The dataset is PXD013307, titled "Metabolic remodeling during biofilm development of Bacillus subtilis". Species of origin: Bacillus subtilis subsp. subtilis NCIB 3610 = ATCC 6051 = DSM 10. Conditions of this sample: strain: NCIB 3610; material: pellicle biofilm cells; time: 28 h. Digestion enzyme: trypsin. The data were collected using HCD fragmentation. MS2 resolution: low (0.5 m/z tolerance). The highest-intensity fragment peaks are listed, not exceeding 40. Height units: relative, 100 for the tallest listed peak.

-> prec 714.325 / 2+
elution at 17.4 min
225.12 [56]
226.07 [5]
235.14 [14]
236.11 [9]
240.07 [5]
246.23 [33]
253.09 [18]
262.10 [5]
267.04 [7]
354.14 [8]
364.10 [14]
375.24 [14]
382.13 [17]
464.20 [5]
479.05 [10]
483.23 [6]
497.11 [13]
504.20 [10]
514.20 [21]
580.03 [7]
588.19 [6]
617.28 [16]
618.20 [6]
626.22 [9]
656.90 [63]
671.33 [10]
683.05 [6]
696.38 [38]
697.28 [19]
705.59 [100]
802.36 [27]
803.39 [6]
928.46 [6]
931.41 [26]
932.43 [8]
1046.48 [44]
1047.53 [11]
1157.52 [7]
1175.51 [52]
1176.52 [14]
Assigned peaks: 246.23 is y2 +AR, 375.24 is y3 +E, 504.20 is y4 +E, 617.28 is y5 +L, 802.36 is y7 +GK, 931.41 is y8 +E, 1046.48 is y9 +D, 1175.51 is y10 +E, 588.19 is y10²⁺, 656.90 is y11²⁺ +H, 253.09 is b2 +N(deam)H, 382.13 is b3 +E, 497.11 is b4 +D, 626.22 is b5 +E, 683.05 is b6 +G, 1157.52 is y10-H2O, 235.14 is b2-H2O, 364.10 is b3-H2O, 479.05 is b4-H2O, 225.12 is a2, 354.14 is a3, 705.59 is prec-H2O²⁺, 618.20 is y5 isotope, 803.39 is y7 isotope, 932.43 is y8 isotope, 1047.53 is y9 isotope, 1176.52 is y10 isotope
Best hit: N(deam)HEDEGKLEEAR
Match probability: 99%
Share of listed intensity explained: 81%
Backbone bonds with an ion: 10 of 11
Protein match: Serine hydroxymethyltransferase (glyA, P39148)
Species: Bacillus subtilis
Observed mass: 1426.635 Da